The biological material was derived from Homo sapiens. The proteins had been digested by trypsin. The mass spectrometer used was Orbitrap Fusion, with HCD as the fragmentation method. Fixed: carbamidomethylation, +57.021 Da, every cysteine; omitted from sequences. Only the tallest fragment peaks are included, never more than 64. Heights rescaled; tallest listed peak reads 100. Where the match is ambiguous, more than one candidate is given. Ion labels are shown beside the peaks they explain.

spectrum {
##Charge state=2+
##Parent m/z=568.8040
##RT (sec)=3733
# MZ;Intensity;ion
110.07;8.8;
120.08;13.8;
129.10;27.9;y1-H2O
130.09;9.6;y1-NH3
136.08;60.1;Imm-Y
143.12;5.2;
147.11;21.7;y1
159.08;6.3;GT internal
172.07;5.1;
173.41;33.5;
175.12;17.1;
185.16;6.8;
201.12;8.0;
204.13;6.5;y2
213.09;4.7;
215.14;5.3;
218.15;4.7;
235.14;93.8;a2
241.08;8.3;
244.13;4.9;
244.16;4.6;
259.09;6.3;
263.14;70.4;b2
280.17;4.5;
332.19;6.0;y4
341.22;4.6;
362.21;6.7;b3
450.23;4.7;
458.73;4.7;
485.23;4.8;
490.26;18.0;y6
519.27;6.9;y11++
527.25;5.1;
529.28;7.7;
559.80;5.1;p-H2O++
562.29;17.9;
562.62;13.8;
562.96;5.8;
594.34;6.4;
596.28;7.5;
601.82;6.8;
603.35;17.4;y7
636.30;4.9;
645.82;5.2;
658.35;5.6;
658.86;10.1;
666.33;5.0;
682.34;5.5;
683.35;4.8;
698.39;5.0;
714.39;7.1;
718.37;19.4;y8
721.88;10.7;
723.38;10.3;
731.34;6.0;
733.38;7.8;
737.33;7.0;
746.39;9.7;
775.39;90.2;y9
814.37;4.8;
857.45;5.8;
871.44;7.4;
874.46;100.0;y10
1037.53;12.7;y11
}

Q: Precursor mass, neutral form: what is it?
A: Neutral mass: 1135.593 Da; formula: (m/z − 1.00728) × 2.

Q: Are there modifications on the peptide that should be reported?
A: Yes, modified as follows: deamidation on N5.

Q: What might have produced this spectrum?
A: VYVGN[Deamidated]LGTGAGK 99%

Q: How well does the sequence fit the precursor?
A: Calc. m/z 568.8009, error +5.4 ppm.

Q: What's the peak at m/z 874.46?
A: The peak at m/z 874.46 comes from y10, that is, the last 10 residues (VGNLGTGAGK), charge 1+.

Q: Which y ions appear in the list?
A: y1, y2, y4, y6, y7, y8, y9, y10 and y11.

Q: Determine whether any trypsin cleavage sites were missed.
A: Zero.